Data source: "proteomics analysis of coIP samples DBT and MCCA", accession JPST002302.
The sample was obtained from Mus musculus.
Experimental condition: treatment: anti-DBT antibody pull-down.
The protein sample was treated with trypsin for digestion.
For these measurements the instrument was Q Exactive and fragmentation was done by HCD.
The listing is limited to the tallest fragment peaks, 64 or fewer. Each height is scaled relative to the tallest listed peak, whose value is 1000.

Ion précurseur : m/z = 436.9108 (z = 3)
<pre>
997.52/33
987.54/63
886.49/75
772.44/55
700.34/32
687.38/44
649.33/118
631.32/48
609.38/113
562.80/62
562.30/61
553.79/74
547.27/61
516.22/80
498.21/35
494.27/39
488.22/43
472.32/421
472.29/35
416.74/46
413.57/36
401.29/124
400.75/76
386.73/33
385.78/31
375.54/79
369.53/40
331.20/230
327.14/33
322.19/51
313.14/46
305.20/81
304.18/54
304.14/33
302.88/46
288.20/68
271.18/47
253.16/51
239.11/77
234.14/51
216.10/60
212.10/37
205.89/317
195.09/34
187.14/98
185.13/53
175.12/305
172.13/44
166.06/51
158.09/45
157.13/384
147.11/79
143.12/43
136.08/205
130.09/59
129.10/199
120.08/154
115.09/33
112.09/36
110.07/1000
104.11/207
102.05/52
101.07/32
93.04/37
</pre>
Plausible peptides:
#1 AIHTNYHALLR: 99%
Molecular formula: C59H93N19O15
Mass error: +0.5 ppm
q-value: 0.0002
Protein: 4'-phosphopantetheine phosphatase (Pank4, Q80YV4)
Observed mass: 1307.711 Da
Order not fixed by the main ion series: A1-I2
What each peak is:
<pre>
997.52/33 ?
987.54/63 y8
886.49/75 y7
772.44/55 y6
700.34/32 b6
687.38/44 ?
649.33/118 ?
631.32/48 ?
609.38/113 y5
562.80/62 y9^2
562.30/61 ?
553.79/74 y9-H2O^2
547.27/61 ?
516.22/80 internal-HTNY
498.21/35 ?
494.27/39 y8^2
488.22/43 ?
472.32/421 y4
472.29/35 ?
416.74/46 ?
413.57/36 ?
401.29/124 y3
400.75/76 ?
386.73/33 y6^2
385.78/31 ?
375.54/79 y9^3
369.53/40 ?
331.20/230 ?
327.14/33 ?
322.19/51 b3
313.14/46 ?
305.20/81 y5^2
304.18/54 b3-H2O
304.14/33 ?
302.88/46 ?
288.20/68 y2
271.18/47 y2-NH3
253.16/51 ?
239.11/77 internal-HT
234.14/51 ?
216.10/60 internal-TN
212.10/37 ?
205.89/317 ?
195.09/34 ?
187.14/98 ?
185.13/53 b2
175.12/305 y1
172.13/44 ?
166.06/51 ?
158.09/45 y1-NH3
157.13/384 a2
147.11/79 ?
143.12/43 ?
136.08/205 imm Y
130.09/59 ?
129.10/199 ?
120.08/154 ?
115.09/33 ?
112.09/36 imm R-NH3
110.07/1000 imm H
104.11/207 ?
102.05/52 ?
101.07/32 ?
93.04/37 ?
</pre>